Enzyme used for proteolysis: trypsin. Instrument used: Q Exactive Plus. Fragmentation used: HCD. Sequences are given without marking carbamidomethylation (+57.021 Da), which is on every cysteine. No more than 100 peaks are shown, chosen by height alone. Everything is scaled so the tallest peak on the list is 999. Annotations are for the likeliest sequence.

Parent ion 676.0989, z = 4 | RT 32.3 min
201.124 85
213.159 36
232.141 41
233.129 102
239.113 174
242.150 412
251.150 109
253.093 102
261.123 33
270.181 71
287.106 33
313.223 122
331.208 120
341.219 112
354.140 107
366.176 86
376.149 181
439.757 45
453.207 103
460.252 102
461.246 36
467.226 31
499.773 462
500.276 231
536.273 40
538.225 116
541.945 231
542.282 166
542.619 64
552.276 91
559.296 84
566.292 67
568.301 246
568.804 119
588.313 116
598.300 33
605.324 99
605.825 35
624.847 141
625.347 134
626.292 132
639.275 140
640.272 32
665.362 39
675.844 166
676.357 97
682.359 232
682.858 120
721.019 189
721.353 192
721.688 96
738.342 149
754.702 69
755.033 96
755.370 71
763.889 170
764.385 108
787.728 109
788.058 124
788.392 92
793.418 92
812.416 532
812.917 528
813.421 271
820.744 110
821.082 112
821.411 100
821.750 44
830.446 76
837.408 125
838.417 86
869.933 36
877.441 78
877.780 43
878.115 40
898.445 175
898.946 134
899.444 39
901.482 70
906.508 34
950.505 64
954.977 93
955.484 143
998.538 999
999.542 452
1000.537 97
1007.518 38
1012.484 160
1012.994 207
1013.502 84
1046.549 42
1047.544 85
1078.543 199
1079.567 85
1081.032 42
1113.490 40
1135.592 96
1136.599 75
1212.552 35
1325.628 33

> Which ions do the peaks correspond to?
y9 at 998.538 | y14^2 at 812.416 | y14^2 M+1 at 812.917 | y9^2 at 499.773 | y9 M+1 at 999.542 | b3 at 242.150 | y14^2 M+2 at 813.421 | y10^2 at 568.301 | y12^2 at 682.359 | y9^2 M+1 at 500.276 | y14^3 at 541.945 | y18^2 M+1 at 1012.994 | b11 at 1078.543 | y19^3 M+1 at 721.353 | y19^3 at 721.019 | int. DPY at 376.149 | y16^2 at 898.445 | int. TH at 239.113 | y13^2 at 763.889 | y14^3 M+1 at 542.282 | y18^2 at 1012.484 | y17^2 M+1 at 955.484 | y11^2 at 624.847 | y16^2 M+1 at 898.946 | y11^2 M+1 at 625.347 | int. PYDIH at 626.292 | y21^3 M+1 at 788.058 | a4 at 313.223 | y3 at 331.208 | y12^2 M+1 at 682.858 | y10^2 M+1 at 568.804 | y5 at 588.313 | y22^3 M+1 at 821.082 | b4 at 341.219 | y22^3 at 820.744 | int. IH at 251.150 | y21^3 at 787.728 | y13^2 M+1 at 764.385 | int. THD at 354.140 | int. VTHD at 453.207 | int. PY-CO at 233.129 | y4 at 460.252 | int. HD at 253.093 | y22^3 M+2 at 821.411 | y9 M+2 at 1000.537 | y19^3 M+2 at 721.688 | y10 at 1135.592 | y20^3 M+1 at 755.033 | y17^2 at 954.977 | y21^3 M+2 at 788.392 | b8 at 793.418 | int. HDI at 366.176 | int. VT at 201.124 | y10-H2O^2 at 559.296 | y18^2 M+2 at 1013.502 | y24^3 at 877.441 | y7 at 830.446 | y10 M+1 at 1136.599 | int. GLV at 270.181 | y20^3 M+2 at 755.370 | y8 at 901.482 | y20^3 at 754.702 | y14^3 M+2 at 542.619 | y22^3 M+3 at 821.750 | y24^3 M+1 at 877.780 | y19^2 at 1081.032 | y2 at 232.141 | y24^3 M+2 at 878.115 | y16^2 M+2 at 899.444 | int. LV at 213.159 | y15^2 at 869.933 | b9 at 906.508 | int. PY at 261.123 | int. THDI at 467.226

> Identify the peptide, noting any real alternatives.
AGLVVTHDIGDPYDIHPANKQEVGR [secure]

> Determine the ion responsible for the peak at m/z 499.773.
What appears at m/z 499.773 is y9^2, namely the last 9 residues (PANKQEVGR), charge 2+.